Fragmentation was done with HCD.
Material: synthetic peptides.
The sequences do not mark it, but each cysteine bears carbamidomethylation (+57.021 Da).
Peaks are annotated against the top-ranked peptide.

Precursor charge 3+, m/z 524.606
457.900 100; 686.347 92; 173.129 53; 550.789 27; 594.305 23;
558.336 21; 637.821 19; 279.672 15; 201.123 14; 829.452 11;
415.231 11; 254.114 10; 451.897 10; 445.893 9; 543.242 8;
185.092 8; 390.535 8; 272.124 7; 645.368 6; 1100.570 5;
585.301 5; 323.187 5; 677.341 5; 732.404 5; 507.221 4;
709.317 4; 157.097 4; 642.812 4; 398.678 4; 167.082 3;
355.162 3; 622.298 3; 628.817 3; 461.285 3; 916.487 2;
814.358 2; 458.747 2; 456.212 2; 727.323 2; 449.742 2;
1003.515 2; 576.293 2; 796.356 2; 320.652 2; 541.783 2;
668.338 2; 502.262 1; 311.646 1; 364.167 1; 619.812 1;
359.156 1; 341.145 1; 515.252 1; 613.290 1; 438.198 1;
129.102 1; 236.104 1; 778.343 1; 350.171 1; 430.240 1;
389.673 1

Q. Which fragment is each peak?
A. 461.285 [y4+] | 558.336 [y5+ +P] | 279.672 [y5++] | 645.368 [y6+ +S] | 323.187 [y6++] | 732.404 [y7+ +S] | 829.452 [y8+ +P] | 415.231 [y8++] | 916.487 [y9+ +S] | 458.747 [y9++] | 1003.515 [y10+ +S] | 502.262 [y10++] | 1100.570 [y11+ +P] | 550.789 [y11++] | 594.305 [y12++ +S] | 637.821 [y13++ +S] | 686.347 [y14++ +P] | 457.900 [y14+++] | 201.123 [b2+ +SL] | 129.102 [y1-H2O+] | 449.742 [y9-H2O++] | 541.783 [y11-H2O++] | 585.301 [y12-H2O++] | 628.817 [y13-H2O++] | 677.341 [y14-H2O++] | 173.129 [a2+] | 157.097 [internal PS-CO] | 167.082 [internal PS-H2O] | 185.092 [internal PS] | 254.114 [internal PSS-H2O] | 272.124 [internal PSS] | 359.156 [internal SSPS] | 456.212 [internal PSSPS] | 543.242 [internal PSSPSS]

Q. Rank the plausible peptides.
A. SLPSSPSSPSSPASRK
Certainty: high
Close rivals: nothing close